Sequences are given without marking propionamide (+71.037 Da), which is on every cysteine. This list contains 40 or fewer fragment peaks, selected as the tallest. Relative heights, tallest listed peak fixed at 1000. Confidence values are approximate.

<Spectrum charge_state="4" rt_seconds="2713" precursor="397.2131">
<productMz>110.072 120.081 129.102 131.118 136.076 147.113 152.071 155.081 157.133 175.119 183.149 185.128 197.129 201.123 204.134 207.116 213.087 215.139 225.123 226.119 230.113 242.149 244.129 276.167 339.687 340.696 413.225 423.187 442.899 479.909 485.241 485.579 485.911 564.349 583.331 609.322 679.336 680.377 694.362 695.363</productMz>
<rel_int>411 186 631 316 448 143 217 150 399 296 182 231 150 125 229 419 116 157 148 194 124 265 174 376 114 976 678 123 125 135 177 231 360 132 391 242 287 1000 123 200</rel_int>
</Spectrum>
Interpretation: unidentified
Measured neutral mass: 1584.823 Da

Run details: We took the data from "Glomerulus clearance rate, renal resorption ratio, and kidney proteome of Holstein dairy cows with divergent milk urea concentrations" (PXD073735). The sample was prepared from Bos taurus. Recorded for this sample: strain: German Holstein; material: kidney cortex and medulla; medium: total mixed ration, 15% crude protein. Peptides were generated by digestion with trypsin. MS/MS acquired on Q Exactive HF.